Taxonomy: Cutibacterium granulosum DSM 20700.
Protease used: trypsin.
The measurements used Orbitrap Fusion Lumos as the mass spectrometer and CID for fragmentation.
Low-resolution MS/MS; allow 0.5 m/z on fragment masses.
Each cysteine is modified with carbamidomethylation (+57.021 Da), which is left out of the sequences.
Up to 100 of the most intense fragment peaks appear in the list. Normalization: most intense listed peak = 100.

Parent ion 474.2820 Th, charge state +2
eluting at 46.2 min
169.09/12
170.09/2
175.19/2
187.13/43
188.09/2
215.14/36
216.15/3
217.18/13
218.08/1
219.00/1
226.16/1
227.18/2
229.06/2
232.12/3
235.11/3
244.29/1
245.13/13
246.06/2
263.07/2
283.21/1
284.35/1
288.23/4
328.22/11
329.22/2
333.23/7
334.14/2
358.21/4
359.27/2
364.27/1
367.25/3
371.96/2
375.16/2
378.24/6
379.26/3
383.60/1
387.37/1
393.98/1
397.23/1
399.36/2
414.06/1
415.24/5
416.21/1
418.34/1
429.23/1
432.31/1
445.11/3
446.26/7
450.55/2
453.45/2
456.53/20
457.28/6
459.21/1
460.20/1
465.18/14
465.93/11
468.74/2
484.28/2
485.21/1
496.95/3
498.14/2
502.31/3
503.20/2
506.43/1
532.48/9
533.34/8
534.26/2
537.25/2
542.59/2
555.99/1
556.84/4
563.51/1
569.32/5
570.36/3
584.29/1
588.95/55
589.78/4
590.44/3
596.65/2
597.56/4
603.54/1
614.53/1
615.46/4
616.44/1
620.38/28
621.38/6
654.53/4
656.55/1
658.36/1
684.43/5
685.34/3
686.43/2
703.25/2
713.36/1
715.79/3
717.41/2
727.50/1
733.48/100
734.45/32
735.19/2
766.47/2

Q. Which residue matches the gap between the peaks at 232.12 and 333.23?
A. The two peaks differ by 101.11; this matches threonine (T), residue mass 101.05.

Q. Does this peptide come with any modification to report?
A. Negative.

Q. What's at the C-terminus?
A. R, that is, arginine.

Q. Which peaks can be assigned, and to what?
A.
y1: 175.19
y2: 232.12
y3: 333.23
y4: 446.26
y5: 533.34
y6: 620.38
y7: 733.48
y7²⁺: 367.25
b2: 215.14
b3: 328.22
b4: 415.24
b5: 502.31
b6: 615.46
a2: 187.13
precursor-H2O²⁺: 465.18
b4 iso1: 416.21
y5 iso1: 534.26
b6 iso1: 616.44
y6 iso1: 621.38
y7 iso1: 734.45

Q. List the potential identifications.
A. TILSSLTGR (confidence 0.99)

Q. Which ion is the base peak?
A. The identity of the m/z 733.48 peak is y7: the last 7 residues (LSSLTGR), charge 1+.